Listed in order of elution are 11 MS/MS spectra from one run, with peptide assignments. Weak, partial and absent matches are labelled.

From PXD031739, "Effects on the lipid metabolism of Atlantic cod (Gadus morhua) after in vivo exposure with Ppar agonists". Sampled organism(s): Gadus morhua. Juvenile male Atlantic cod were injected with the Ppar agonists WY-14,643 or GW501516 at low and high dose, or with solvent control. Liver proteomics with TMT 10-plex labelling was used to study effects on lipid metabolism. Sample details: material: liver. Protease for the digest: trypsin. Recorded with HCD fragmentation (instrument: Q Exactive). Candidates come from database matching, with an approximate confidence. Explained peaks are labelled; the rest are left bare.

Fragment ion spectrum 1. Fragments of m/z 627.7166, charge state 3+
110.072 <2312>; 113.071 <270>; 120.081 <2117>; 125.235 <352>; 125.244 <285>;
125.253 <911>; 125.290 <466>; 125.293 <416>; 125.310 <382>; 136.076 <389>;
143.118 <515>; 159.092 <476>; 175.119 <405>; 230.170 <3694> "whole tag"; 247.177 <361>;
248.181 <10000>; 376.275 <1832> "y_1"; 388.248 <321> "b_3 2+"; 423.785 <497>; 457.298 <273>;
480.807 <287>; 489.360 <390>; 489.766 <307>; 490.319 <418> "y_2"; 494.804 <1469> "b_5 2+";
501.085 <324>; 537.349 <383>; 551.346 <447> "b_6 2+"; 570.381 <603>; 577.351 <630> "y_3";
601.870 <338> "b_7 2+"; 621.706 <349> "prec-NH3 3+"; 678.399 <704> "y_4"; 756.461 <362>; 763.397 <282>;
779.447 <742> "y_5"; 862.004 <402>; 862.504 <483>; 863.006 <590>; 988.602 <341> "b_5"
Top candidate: [+229.1629]-K[+229.1629]MGVNLTTSNK[+229.1629] at M+1
Confidence: 99%
Matched intensity: 31%; Cleavages seen: 7 of 10; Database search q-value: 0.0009; Order not fixed by the main ion series: K1-G3, V4-N5

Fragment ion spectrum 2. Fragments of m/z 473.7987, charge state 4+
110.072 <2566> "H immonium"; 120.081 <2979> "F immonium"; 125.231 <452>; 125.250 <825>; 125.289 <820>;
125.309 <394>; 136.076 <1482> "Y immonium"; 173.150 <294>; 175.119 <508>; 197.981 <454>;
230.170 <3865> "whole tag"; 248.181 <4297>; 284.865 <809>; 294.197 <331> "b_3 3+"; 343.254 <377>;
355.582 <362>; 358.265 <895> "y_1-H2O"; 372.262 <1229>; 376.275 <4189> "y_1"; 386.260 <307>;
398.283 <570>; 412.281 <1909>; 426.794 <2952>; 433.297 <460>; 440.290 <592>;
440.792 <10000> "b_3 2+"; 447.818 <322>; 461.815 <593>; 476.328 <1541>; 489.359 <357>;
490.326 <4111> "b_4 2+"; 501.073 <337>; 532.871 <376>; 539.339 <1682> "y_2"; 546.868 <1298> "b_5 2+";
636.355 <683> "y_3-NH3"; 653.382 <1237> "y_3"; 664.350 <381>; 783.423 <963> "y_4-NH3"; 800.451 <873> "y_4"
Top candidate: [+229.1629]-K[+229.1629]VH[+57.0215]VIFNYK[+229.1629]
Confidence: 60%
Not ruled out: anything else (40%)

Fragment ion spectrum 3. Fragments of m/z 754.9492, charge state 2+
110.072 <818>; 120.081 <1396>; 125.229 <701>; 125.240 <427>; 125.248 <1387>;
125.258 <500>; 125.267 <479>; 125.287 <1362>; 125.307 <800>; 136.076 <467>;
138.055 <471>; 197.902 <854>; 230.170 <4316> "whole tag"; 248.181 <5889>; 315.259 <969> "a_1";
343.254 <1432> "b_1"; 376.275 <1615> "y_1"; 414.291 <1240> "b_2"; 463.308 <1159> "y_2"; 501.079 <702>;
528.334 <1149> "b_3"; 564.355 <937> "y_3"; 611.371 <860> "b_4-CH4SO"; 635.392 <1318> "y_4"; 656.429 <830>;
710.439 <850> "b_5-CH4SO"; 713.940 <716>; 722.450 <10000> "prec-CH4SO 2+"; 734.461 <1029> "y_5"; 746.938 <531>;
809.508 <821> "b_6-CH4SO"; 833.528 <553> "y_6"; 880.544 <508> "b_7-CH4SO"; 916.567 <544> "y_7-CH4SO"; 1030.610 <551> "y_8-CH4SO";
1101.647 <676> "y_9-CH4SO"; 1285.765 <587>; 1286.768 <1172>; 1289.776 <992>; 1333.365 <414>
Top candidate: [+229.1629]-LANM[+15.9949]VVATSK[+229.1629] at M+1
Confidence: 99%
Matched intensity: 59%; Cleavages seen: 9 of 9; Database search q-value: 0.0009; Order not fixed by the main ion series: none

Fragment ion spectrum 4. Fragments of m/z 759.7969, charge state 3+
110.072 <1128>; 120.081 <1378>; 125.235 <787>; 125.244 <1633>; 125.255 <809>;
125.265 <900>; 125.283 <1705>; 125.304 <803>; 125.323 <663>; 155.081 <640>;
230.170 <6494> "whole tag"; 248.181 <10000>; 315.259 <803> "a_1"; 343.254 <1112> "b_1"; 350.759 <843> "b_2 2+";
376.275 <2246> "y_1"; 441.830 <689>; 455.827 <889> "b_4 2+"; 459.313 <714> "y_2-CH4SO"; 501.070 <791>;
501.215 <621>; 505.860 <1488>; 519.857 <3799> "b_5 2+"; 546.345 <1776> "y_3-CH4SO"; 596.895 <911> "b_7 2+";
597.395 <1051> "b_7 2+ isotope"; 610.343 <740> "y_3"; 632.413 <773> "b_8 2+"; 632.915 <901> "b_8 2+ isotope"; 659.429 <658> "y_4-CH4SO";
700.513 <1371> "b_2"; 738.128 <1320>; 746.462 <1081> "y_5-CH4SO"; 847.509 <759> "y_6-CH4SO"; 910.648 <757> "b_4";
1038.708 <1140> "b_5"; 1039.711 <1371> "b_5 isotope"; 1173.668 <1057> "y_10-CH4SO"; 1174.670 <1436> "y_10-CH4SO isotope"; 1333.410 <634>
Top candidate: [+229.1629]-IK[+229.1629]PLQPGATTSLSM[+15.9949]K[+229.1629] at M+2
Confidence: 99%
Matched intensity: 56%; Cleavages seen: 8 of 14; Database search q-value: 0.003; Order not fixed by the main ion series: P3-L4, P6-G7, T9-L12, S13-M14

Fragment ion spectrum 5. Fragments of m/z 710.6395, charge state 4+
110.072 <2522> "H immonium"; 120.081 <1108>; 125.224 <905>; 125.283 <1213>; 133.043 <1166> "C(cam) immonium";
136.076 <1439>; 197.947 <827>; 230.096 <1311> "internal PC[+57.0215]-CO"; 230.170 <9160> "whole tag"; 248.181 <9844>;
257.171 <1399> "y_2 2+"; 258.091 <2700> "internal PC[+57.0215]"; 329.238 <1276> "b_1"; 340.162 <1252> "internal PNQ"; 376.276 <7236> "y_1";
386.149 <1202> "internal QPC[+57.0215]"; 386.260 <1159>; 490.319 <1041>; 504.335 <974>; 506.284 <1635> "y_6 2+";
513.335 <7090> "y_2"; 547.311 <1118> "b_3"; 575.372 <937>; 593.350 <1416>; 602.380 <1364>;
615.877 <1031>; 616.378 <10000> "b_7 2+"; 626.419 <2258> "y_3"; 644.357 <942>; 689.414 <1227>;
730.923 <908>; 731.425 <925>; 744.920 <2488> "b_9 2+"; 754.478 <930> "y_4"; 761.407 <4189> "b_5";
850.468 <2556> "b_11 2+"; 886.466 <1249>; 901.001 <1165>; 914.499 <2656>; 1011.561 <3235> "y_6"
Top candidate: [+229.1629]-VSMVDIK[+229.1629]PC[+57.0215]PNQPC[+57.0215]QLHK[+229.1629] at M+1
Confidence: 95%
Matched intensity: 67%; Cleavages seen: 11 of 17; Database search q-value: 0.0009; Order not fixed by the main ion series: S2-M3, V4-D5, I6-K7, P8-C9, P10-N11, P13-C14

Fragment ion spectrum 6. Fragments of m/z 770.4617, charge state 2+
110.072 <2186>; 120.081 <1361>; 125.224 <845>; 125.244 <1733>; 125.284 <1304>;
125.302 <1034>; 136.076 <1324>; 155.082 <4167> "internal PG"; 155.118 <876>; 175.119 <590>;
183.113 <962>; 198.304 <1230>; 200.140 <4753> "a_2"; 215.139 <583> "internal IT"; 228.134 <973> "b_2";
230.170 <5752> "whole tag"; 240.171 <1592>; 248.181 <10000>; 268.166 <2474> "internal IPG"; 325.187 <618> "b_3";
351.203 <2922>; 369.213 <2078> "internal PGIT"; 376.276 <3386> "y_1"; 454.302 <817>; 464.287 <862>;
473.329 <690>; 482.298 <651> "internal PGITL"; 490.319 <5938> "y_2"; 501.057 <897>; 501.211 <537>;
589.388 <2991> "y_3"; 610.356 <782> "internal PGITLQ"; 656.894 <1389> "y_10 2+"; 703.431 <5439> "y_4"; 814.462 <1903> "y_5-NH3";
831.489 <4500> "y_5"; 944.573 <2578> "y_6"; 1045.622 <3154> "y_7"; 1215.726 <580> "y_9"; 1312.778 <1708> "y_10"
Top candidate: NIPGITLQNVNK[+229.1629]
Confidence: 90%
Matched intensity: 64%; Cleavages seen: 9 of 11; Order not fixed by the main ion series: N1-I2, G4-I5

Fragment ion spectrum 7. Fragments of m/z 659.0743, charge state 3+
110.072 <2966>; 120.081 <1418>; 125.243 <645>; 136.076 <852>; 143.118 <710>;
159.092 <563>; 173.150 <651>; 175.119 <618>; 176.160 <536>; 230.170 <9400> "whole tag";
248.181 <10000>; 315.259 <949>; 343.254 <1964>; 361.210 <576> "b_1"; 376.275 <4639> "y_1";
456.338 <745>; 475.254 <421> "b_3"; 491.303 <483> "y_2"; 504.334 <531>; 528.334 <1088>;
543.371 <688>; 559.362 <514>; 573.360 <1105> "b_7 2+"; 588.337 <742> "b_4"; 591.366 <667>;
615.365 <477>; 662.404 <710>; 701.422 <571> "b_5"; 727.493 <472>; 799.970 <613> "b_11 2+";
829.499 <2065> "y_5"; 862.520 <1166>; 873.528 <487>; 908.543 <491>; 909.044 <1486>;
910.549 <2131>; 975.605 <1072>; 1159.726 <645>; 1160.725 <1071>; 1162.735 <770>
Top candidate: [+229.1629]-MGGLISK[+229.1629]PQLDK[+229.1629] at M+1
Confidence: 99%
Matched intensity: 36%; Cleavages seen: 7 of 11; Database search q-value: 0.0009; Order not fixed by the main ion series: S6-K7, P8-L10

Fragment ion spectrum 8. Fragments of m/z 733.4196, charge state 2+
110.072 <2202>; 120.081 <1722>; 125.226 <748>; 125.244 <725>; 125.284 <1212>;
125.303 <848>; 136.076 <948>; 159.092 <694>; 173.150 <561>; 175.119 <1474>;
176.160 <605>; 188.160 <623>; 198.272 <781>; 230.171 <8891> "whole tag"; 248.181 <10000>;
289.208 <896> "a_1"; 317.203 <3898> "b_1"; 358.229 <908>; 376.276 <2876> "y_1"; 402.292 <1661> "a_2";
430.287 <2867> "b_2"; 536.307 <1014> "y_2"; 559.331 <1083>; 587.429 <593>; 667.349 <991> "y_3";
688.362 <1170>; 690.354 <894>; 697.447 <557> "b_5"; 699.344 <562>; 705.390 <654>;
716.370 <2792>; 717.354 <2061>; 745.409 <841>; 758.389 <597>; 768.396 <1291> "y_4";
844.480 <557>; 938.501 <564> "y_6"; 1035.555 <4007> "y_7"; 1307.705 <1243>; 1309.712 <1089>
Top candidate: [+229.1629]-SLPGLTMC[+57.0215]K[+229.1629] at M+1
Confidence: 99%
Matched intensity: 44%; Cleavages seen: 7 of 8; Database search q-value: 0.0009; Order not fixed by the main ion series: G4-L5

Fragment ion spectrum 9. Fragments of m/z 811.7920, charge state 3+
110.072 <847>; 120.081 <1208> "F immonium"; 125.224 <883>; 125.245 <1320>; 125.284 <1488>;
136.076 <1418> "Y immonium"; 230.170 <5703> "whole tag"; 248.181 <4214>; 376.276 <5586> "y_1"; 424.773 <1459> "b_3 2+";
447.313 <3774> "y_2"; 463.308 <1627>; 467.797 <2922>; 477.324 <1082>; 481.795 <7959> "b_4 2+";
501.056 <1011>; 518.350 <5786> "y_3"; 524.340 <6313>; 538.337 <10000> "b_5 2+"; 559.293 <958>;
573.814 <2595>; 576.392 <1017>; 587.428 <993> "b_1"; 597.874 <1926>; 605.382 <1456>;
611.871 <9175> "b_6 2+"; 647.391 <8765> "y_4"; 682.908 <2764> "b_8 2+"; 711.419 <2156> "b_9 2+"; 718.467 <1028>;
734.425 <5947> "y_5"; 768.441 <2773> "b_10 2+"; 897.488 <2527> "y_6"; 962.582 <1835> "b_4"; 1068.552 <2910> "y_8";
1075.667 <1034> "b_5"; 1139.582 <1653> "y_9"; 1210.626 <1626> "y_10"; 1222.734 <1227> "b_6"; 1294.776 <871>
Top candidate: [+229.1629]-K[+229.1629]FNNLFAAGNYSEAAK[+229.1629] at M+1
Confidence: 99%
Matched intensity: 74%; Cleavages seen: 14 of 15; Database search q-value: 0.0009; Order not fixed by the main ion series: F2-N3

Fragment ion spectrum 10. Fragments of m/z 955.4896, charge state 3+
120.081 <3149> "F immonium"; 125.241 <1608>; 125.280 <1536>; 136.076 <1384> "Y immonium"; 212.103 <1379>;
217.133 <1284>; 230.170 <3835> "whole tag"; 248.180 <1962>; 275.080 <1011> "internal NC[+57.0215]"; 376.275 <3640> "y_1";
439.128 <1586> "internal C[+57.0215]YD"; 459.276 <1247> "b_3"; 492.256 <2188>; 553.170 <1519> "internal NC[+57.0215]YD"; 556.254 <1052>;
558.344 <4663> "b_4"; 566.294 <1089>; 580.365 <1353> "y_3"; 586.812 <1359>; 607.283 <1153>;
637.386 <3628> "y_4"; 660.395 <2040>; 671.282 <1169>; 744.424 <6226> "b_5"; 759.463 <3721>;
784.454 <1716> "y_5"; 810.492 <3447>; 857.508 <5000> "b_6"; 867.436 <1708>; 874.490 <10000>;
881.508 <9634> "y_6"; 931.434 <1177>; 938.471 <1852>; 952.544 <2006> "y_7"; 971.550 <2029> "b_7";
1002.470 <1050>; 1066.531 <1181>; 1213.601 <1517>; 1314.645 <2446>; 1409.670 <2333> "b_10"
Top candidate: [+229.1629]-AGTVWINC[+57.0215]YDVFGAQAPFGGFK[+229.1629] at M+1
Confidence: 75%
Not ruled out: [+229.1629]-AGTVWINC[+57.0215]YDVFGAQ[+0.9840]APFGGFK[+229.1629] (25%)
A deamidated peptide is hard to tell from a heavier isotope of the unmodified one.

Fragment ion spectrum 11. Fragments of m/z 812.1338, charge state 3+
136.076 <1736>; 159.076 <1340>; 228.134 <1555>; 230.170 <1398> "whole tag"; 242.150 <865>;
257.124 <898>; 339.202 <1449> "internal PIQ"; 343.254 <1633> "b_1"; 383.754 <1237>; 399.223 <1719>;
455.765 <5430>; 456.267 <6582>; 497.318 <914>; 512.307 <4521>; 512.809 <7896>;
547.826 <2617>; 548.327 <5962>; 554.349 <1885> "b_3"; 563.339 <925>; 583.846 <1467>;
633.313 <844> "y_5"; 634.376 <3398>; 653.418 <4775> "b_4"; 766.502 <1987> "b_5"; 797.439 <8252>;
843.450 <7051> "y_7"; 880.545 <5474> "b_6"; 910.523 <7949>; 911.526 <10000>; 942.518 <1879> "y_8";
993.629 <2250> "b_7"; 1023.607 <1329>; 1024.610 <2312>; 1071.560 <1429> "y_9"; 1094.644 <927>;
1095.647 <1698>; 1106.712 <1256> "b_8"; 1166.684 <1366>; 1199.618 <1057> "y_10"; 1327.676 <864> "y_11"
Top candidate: [+229.1629]-LPNVINILQQEVPIQIC[+57.0215]GR at M+1
Confidence: 99%
Matched intensity: 30%; Cleavages seen: 12 of 18; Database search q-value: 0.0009; Order not fixed by the main ion series: P2-N3, P13-I14, Q15-R19